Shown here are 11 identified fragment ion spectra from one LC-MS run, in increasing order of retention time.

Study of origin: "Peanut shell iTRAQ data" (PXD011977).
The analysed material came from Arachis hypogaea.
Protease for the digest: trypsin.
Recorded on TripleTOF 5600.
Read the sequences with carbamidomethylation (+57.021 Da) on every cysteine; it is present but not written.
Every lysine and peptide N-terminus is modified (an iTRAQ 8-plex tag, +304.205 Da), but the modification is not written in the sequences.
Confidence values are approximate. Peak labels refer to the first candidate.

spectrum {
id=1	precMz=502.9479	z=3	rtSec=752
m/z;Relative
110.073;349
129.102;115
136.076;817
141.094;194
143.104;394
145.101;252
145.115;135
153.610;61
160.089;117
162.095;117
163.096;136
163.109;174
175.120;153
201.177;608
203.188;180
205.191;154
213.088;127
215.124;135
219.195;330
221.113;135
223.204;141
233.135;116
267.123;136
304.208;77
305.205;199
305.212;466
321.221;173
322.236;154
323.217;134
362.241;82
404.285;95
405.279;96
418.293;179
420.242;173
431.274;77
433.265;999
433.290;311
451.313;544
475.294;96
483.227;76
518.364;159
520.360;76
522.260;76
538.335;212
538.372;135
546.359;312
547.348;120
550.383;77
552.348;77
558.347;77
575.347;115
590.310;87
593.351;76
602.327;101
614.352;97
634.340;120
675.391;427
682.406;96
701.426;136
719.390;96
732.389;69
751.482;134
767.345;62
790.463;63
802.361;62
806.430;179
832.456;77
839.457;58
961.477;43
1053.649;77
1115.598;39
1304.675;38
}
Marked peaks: 451.313: y1 | 538.335: y2 | 701.426: y3 | 832.456: y4 | 961.477: y5 | 433.265: b1 | 546.359: b2 | 675.391: b3 | 806.430: b4 | 405.279: a1 | 518.364: a2 | 136.076: Imm-Y | 305.212: tag ion
Sequence: QIEMYSK (very high, 99%)
Molecular formula: C53[13C]14H111N15[15N]2O19S
Bond coverage: 6 of 6

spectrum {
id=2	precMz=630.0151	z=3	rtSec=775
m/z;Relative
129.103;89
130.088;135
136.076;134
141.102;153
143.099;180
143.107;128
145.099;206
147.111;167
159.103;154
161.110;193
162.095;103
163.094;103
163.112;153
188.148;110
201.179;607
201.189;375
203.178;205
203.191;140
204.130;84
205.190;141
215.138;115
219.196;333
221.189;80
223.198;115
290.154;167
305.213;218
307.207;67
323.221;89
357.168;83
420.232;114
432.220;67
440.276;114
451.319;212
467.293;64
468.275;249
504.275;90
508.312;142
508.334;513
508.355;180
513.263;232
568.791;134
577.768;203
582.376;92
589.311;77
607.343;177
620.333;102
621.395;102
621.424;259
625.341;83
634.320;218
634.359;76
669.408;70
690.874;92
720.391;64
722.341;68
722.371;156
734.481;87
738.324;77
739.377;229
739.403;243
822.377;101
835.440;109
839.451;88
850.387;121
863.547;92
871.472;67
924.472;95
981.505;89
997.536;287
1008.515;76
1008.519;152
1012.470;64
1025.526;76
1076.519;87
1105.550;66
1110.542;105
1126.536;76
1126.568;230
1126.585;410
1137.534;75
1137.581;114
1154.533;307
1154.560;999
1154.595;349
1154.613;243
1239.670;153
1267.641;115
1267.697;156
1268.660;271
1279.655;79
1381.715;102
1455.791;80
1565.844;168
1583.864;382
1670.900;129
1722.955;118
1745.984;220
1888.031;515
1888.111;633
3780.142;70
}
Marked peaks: 451.319: y1 | 508.334: y2 | 621.424: y3 | 734.481: y4 | 863.547: y5 | 468.275: b1 | 739.403: b3 | 924.472: b5 | 1025.526: b6 | 513.263: b6(2+) | 1154.560: b7 | 577.768: b7(2+) | 1267.641: b8 | 634.320: b8(2+) | 690.874: b9(2+) | 607.343: b2-NH3 | 722.371: b3-NH3 | 1008.515: b6-NH3 | 504.275: b6-H2O(2+) | 1137.534: b7-NH3 | 568.791: b7-H2O(2+) | 625.341: b8-H2O(2+) | 440.276: a1 | 997.536: a6 | 1126.568: a7 | 1888.031: parent | 136.076: Imm-Y | 305.213: tag ion
Sequence: YRDQGTELLGK (very high, 99%)
Molecular formula: C69[13C]14H138N22[15N]2O25
Bond coverage: 8 of 10

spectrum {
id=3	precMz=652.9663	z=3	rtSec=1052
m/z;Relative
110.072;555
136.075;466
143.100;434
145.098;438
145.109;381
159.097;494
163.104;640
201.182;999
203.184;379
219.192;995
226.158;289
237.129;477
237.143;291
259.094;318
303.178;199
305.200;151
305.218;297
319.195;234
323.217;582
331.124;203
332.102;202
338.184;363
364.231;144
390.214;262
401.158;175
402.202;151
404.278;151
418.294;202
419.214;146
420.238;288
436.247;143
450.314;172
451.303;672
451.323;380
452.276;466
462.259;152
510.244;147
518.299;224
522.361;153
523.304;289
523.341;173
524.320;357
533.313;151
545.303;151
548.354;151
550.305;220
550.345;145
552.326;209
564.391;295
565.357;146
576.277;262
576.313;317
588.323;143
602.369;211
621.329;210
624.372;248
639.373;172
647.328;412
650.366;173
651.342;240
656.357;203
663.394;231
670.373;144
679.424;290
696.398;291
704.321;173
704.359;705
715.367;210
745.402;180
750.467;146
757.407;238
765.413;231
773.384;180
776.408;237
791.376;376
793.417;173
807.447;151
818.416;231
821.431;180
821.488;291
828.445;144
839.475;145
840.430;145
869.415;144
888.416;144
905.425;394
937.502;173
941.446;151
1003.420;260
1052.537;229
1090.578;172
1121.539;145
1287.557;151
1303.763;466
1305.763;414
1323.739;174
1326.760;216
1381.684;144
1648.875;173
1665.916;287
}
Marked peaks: 303.178: y3 | 390.214: y4 | 576.277: y5 | 647.328: y6 | 704.359: y7 | 791.376: y8 | 905.425: y9 | 1121.539: y11 | 452.276: b1 | 523.304: b2 | 937.502: b6 | 1052.537: b7 | 1381.684: b11 | 773.384: y8-H2O | 888.416: y9-NH3 | 1003.420: y10-NH3 | 1287.557: y13-H2O | 818.416: b5-H2O | 624.372: a3 | 305.218: tag ion
Sequence: FAEPSTDNSGAWSGAR (very high, 99%)
Molecular formula: C77[13C]7H125N24[15N]O29
Bond coverage: 11 of 15
Protein match: BAT2 N-terminal domain-containing protein (Ahy_B01g054763, A0A445AUC0)
Position in protein: 159-174
Species: Arachis hypogaea

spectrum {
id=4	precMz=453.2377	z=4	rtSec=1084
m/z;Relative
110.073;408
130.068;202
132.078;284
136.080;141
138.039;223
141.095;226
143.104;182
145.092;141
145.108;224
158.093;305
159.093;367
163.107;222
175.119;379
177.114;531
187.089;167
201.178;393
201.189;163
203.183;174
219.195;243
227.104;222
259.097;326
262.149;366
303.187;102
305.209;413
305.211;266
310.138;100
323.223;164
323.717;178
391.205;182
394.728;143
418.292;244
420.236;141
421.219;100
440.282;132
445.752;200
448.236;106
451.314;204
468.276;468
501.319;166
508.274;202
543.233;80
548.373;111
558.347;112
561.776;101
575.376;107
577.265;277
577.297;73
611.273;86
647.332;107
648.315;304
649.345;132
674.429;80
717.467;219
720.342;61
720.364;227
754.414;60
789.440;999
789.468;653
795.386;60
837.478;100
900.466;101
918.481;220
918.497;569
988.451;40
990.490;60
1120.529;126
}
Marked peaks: 175.119: y1 | 262.149: y2 | 391.205: y3 | 577.265: y4 | 648.315: y5 | 795.386: y6 | 575.376: b3 | 674.429: b4 | 789.440: b5 | 918.497: b6 | 508.274: b7(2+) | 158.093: y1-NH3 | 187.089: y3-H2O(2+) | 501.319: b2-NH3 | 558.347: b3-NH3 | 900.466: b6-H2O | 159.093: Imm-W | 305.211: tag ion
Sequence: RGGVDEPFAWESR (very high, 99%)
Molecular formula: C73[13C]7H120N23[15N]O24
Bond coverage: 10 of 12

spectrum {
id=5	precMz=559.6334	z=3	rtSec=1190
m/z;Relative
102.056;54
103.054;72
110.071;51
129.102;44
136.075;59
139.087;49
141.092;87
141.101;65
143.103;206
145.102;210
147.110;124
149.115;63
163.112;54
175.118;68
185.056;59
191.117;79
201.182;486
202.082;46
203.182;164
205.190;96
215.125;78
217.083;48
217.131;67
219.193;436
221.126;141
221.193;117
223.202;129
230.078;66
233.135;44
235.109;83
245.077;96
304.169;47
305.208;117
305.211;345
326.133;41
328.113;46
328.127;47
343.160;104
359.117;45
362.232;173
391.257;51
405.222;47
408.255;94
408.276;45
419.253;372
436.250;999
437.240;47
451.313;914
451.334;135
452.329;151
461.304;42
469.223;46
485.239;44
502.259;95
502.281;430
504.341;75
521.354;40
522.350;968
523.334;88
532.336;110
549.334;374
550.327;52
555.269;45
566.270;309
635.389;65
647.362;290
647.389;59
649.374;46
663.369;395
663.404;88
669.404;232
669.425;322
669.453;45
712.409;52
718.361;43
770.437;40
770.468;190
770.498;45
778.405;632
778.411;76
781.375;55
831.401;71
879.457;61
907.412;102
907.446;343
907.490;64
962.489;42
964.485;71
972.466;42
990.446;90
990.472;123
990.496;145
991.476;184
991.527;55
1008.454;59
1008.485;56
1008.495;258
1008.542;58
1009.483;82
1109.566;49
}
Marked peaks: 451.313: y1 | 522.350: y2 | 669.425: y3 | 770.468: y4 | 436.250: b1 | 549.334: b2 | 663.369: b3 | 778.405: b4 | 907.446: b5 | 1008.495: b6 | 504.341: y2-H2O | 990.496: b6-H2O | 991.476: b6-NH3 | 408.255: a1 | 635.389: a3 | 879.457: a5 | 202.082: int(ND-CO) | 217.083: int(DE-CO) | 230.078: int(ND) | 245.077: int(DE) | 343.160: int(LND) | 359.117: int(NDE) | 102.056: Imm-E | 305.211: tag ion | 1009.483: b6 13C
Sequence: MLNDETFAK (very high, 99%)
Molecular formula: C60[13C]14H121N17[15N]2O22S
Bond coverage: 8 of 8

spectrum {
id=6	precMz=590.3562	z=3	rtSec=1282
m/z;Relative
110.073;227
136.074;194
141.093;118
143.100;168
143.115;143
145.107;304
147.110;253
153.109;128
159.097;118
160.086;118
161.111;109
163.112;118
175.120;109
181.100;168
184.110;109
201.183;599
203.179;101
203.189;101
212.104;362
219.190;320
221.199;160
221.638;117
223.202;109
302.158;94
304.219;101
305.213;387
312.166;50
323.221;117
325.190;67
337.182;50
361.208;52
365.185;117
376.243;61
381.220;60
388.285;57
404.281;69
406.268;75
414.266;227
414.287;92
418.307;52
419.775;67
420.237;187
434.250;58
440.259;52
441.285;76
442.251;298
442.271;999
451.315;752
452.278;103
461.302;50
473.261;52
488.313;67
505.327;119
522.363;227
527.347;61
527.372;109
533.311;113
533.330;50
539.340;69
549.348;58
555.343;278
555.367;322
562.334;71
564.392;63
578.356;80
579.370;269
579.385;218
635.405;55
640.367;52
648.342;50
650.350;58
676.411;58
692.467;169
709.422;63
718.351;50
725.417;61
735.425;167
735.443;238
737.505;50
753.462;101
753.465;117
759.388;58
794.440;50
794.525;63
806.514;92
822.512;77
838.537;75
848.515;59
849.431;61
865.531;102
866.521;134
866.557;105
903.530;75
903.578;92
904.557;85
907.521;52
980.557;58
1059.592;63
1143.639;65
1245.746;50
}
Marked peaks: 451.315: y1 | 522.363: y2 | 579.370: y3 | 692.467: y4 | 806.514: y5 | 903.578: y6 | 452.278: y6(2+) | 442.271: b1 | 221.638: b1(2+) | 555.367: b2 | 753.462: b4 | 866.557: b5 | 539.340: b7(2+) | 505.327: y2-NH3 | 562.334: y3-NH3 | 735.443: b4-H2O | 848.515: b5-H2O | 1059.592: b7-H2O | 414.266: a1 | 527.372: a2 | 325.190: int(LPN) | 110.073: Imm-H | 305.213: tag ion
Sequence: HLPTLPNLGAK (very high, 99%)
Molecular formula: C67[13C]14H137N21[15N]2O20
Bond coverage: 9 of 10

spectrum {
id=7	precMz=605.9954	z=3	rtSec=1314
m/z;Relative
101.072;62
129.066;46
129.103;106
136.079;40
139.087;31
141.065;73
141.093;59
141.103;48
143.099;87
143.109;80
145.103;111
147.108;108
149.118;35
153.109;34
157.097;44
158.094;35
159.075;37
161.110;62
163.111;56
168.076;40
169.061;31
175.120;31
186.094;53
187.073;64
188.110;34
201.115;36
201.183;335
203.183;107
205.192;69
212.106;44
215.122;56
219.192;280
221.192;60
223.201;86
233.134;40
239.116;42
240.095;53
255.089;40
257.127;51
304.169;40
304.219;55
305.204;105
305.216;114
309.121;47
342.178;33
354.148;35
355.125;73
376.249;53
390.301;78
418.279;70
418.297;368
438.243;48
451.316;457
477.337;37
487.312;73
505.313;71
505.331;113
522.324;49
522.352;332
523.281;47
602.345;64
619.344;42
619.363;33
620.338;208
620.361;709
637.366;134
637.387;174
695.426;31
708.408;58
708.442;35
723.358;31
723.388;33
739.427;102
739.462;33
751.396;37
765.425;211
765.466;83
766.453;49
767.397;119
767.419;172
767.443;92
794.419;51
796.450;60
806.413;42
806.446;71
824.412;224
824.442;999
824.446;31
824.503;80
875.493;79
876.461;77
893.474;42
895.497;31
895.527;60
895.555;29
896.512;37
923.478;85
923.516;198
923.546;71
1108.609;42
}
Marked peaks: 451.316: y1 | 522.352: y2 | 637.387: y3 | 708.408: y4 | 765.425: y5 | 893.474: y6 | 418.297: b1 | 505.331: b2 | 620.361: b3 | 767.419: b4 | 824.446: b5 | 923.516: b6 | 1108.609: b8 | 619.363: y3-H2O | 875.493: y6-H2O | 876.461: y6-NH3 | 438.243: y6-H2O(2+) | 487.312: b2-H2O | 602.345: b3-H2O | 806.446: b5-H2O | 390.301: a1 | 477.337: a2 | 739.427: a4 | 796.450: a5 | 895.527: a6 | 257.127: int(QGA) | 304.169: int(FGV) | 342.178: int(GVQG) | 101.072: Imm-Q | 305.216: tag ion
Sequence: LSDFGVQGADAK (very high, 99%)
Molecular formula: C66[13C]14H130N20[15N]2O25
Bond coverage: 11 of 11
Protein match: monodehydroascorbate reductase (NADH) (Ahy_A02g005596, A0A445E7N6)
Position in protein: 128-139
Species: Arachis hypogaea

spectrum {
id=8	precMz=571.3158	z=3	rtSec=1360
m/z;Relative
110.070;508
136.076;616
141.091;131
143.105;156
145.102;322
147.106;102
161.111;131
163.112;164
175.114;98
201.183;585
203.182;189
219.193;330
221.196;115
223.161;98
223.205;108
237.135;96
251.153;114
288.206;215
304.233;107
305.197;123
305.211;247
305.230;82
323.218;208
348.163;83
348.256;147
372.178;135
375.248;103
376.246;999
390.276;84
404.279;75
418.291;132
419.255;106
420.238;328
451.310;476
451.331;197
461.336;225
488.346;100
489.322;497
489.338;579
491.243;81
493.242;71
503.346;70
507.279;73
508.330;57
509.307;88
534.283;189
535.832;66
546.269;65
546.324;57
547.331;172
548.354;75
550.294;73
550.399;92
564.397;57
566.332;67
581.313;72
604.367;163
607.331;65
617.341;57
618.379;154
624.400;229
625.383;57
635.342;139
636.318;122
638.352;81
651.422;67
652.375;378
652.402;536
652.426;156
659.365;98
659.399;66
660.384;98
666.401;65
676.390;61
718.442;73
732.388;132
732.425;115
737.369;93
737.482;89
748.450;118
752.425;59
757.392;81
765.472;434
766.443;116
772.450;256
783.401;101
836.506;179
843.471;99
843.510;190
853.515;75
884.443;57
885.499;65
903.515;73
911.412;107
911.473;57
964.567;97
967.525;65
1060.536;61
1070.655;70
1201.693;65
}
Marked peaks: 175.114: y1 | 288.206: y2 | 546.269: y4 | 659.365: y5 | 772.450: y6 | 843.510: y7 | 418.291: b1 | 547.331: b2 | 618.379: b3 | 732.425: b4 | 110.070: Imm-H | 305.211: tag ion
Sequence: IEANHALLEEIR (high, 90%)
Molecular formula: C68[13C]7H126N21[15N]O23
Bond coverage: 10 of 11

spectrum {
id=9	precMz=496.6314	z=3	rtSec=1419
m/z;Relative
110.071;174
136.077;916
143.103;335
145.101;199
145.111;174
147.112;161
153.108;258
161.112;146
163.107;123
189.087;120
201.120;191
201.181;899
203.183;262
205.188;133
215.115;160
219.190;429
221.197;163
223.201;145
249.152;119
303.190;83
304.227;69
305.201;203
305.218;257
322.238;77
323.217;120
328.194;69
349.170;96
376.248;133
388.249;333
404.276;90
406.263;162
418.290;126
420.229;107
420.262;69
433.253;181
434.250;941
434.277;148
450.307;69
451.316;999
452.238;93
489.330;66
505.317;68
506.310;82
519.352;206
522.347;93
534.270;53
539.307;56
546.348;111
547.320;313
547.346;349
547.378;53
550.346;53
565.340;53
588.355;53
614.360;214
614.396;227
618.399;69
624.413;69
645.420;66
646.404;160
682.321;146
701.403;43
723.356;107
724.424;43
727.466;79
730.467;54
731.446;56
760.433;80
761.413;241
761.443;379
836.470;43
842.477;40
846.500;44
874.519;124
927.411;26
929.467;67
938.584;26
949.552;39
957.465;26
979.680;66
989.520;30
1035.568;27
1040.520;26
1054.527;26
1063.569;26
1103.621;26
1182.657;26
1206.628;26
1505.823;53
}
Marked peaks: 451.316: y1 | 614.396: y2 | 727.466: y3 | 842.477: y4 | 434.250: b1 | 547.346: b2 | 646.404: b3 | 761.443: b4 | 874.519: b5 | 434.277: y1-NH3 | 406.263: a1 | 519.352: a2 | 618.399: a3 | 136.077: Imm-Y | 305.218: tag ion
Sequence: ELVDLYK (very high, 99%)
Molecular formula: C55[13C]14H114N14[15N]2O19
Bond coverage: 6 of 6

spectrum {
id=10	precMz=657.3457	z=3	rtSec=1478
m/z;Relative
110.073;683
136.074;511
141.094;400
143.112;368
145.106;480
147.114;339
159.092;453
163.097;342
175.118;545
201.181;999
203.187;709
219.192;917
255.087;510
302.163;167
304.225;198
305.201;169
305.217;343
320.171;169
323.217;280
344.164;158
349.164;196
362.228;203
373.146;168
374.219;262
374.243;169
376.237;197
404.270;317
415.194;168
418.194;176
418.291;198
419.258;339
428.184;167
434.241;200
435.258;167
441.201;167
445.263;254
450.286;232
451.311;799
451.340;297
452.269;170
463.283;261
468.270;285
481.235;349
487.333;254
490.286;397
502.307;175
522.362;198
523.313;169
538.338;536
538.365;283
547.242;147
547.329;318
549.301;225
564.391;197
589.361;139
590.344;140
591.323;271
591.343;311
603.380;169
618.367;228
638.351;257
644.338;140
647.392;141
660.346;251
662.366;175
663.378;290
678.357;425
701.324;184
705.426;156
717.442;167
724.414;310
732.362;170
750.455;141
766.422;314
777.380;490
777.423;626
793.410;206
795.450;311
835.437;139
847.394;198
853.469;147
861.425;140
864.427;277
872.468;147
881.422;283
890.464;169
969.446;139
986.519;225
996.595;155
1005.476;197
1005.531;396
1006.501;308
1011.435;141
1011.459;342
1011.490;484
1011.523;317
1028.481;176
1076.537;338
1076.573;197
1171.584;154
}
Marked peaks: 451.311: y1 | 538.338: y2 | 724.414: y3 | 795.450: y4 | 463.283: b2 | 591.343: b3 | 662.366: b4 | 777.423: b5 | 890.464: b6 | 1005.531: b7 | 1076.537: b8 | 445.263: b2-H2O | 644.338: b4-H2O | 872.468: b6-H2O | 159.092: Imm-W
Sequence: SAQADIDAVAWSK (very high, 99%)
Molecular formula: C73[13C]14H140N22[15N]2O27
Bond coverage: 11 of 12
Another precursor seems to contribute: FADENFIR [z=2] - 175.118: y1 | 435.258: y3 | 523.313: b2 | 549.301: y4 | 881.422: b5 | 1028.481: b6

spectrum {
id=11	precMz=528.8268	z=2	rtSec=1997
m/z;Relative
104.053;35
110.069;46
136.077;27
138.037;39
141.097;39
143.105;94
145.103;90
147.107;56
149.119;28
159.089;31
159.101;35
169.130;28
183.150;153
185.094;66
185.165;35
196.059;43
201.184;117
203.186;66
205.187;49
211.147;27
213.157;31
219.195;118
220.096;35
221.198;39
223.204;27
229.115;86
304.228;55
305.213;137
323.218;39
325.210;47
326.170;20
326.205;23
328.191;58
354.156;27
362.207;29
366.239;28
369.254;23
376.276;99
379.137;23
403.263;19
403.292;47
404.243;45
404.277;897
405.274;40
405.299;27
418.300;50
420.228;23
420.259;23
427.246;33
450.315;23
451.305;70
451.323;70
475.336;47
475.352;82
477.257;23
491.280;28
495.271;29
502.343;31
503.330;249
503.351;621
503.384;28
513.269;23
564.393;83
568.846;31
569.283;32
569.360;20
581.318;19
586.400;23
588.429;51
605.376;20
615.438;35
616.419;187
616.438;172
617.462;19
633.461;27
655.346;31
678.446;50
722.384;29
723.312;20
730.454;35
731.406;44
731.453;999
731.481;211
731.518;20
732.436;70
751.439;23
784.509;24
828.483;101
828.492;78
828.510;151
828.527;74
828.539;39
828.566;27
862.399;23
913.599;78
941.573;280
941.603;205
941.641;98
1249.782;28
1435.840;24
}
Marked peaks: 326.205: y3 | 404.277: b1 | 503.351: b2 | 616.438: b3 | 731.453: b4 | 828.510: b5 | 941.603: b6 | 211.147: y2-H2O | 376.276: a1 | 475.352: a2 | 588.429: a3 | 913.599: a6 | 185.165: int(VI-CO) | 213.157: int(VI) | 229.115: int(ID) | 326.170: int(IDP) | 328.191: int(VID) | 305.213: tag ion | 405.274: b1 13C
Sequence: VVIDPIP (very high, 98%)
Molecular formula: C43[13C]7H85N10[15N]O13
Bond coverage: 6 of 6